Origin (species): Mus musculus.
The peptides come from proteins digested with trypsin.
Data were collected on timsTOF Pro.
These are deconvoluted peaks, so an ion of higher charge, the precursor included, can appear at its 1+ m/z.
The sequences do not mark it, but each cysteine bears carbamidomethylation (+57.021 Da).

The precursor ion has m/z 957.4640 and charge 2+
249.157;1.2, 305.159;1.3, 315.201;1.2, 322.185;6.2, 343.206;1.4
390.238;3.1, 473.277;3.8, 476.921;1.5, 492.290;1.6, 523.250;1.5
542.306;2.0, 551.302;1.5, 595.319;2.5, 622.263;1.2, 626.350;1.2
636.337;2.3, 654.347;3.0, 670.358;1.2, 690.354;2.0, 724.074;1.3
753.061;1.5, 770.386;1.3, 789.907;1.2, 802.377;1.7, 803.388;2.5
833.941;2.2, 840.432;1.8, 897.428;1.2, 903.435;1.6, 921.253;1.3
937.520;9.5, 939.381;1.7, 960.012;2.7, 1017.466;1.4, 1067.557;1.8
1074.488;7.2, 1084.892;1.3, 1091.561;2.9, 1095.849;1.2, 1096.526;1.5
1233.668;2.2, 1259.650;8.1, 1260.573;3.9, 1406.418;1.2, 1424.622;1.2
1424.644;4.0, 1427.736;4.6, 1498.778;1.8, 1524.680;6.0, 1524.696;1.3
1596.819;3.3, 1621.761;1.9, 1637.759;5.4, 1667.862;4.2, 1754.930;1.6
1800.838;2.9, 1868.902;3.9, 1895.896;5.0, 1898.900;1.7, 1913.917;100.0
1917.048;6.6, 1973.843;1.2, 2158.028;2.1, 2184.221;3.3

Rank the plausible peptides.
LYLTYWGNTHDLDFR (99%)

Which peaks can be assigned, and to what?
parent = 1913.92, y9 = 1074.49, y2 = 322.19, y12 = 1524.68, y13 = 1637.76, y10 = 1260.57, b4-H2O = 473.28, b3 = 390.24, b5 = 654.35, y14 = 1800.84, b5-H2O = 636.34, b6 = 840.43, y6 = 802.38, y7 = 903.44, y8 = 1017.47, y2-NH3 = 305.16, a2 = 249.16, a5 = 626.35

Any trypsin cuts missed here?
The peptide contains none.